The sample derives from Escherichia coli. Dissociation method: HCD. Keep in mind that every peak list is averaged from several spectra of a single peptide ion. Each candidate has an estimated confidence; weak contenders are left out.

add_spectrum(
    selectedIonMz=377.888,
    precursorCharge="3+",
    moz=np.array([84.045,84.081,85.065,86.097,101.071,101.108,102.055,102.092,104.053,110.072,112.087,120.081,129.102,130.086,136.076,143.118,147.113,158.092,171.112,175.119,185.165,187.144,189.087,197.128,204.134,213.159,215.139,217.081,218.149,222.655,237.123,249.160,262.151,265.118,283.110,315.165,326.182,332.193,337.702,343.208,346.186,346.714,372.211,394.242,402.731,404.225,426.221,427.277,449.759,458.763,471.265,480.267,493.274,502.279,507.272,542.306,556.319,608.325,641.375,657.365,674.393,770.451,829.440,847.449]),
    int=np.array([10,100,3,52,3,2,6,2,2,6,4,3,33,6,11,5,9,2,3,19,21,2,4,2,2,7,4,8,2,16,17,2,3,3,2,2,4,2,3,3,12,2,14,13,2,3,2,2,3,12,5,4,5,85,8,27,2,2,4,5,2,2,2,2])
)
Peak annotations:
* 175.119 = y1
* 222.655 = y3^2
* 674.393 = y5
* 337.702 = y5^2
* 394.242 = y6^2
* 458.763 = y7^2
* 502.279 = y8^2
* 158.092 = y1-17
* 427.277 = y3-17
* 556.319 = y4-17
* 657.365 = y5-17
* 770.451 = y6-17
* 449.759 = y7-18^2
* 493.274 = y8-18^2
* 101.108 = a1
* 372.211 = precursor-17^3
* 84.045 = imm(E-18)
* 84.081 = imm(K-17)
* 86.097 = imm(L/I)
* 102.055 = imm(E)
* 112.087 = imm(R-17)
Suggested sequence: KSEITELRR
Estimated confidence: confident, 99%
Mods: none; Molecular formula: C47H86N16O16; Order not shown by the fragments: T5-E6, L7-R8